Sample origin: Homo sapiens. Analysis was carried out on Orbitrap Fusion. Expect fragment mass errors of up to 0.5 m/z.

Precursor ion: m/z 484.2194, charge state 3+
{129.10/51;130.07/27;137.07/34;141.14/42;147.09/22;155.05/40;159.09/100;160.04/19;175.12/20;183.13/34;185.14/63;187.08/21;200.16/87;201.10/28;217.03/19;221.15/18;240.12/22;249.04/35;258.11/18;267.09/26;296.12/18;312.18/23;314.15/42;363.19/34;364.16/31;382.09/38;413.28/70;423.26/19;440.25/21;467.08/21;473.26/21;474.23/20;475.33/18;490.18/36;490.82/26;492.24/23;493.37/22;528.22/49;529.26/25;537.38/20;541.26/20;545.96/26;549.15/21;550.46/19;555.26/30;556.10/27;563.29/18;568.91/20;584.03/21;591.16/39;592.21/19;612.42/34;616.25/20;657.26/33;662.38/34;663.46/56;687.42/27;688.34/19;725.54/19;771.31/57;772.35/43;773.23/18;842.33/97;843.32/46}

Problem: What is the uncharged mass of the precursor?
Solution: Taking the proton mass 1.00728 off the m/z and then multiplying by 3 gives 1449.636 Da.

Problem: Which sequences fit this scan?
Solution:
1. NIDEHANEDVER(+10.01) (prob. 99%)

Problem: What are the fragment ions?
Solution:
mz,ion
185.14,y1
314.15,y2
413.28,y3
528.22,y4
657.26,y5
771.31,y6
842.33,y7
490.18,y8++
612.42,y10++
200.16,a2
843.32,y7 isotope

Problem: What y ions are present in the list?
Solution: y1, y2, y3, y4, y5, y6, y7, y8 and y10.

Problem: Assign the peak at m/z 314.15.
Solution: m/z 314.15 is labelled y2, which refers to the last 2 residues (ER), charge 1+.